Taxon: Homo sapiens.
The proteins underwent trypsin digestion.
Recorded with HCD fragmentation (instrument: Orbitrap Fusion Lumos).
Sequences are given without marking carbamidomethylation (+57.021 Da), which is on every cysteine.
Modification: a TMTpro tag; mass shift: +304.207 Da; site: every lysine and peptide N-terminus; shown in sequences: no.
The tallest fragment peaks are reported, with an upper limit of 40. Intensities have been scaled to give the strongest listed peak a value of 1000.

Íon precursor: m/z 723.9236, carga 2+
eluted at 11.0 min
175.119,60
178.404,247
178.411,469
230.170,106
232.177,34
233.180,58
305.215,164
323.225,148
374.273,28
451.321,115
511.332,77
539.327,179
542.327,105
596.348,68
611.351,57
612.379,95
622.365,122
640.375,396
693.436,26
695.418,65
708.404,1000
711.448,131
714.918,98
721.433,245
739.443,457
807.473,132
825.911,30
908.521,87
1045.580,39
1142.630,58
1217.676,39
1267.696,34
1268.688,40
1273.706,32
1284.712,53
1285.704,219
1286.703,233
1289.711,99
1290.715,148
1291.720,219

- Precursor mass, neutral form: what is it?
  Computed: 1445.833 Da. Method: (m/z − 1.00728) × 2.

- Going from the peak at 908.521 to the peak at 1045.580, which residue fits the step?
  Peak-to-peak difference 137.059; matches histidine (H), residue mass 137.059.

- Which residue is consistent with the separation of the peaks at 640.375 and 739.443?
  The spacing comes out at 99.068. That corresponds to valine (V), residue mass 99.068.

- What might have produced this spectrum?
  PHTVPCK
ID confidence: almost certain, 99%

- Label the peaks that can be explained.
  451.321 y1+, 611.351 y2+, 708.404 y3+, 807.473 y4+, 908.521 y5+, 1045.580 y6+, 539.327 b2+, 640.375 b3+, 739.443 b4+, 622.365 b3-H2O+, 721.433 b4-H2O+, 374.273 a1+, 511.332 a2+, 612.379 a3+, 711.448 a4+, 714.918 parent-H2O++, 305.215 cleaved tag

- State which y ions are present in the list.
  y1, y2, y3, y4, y5 and y6.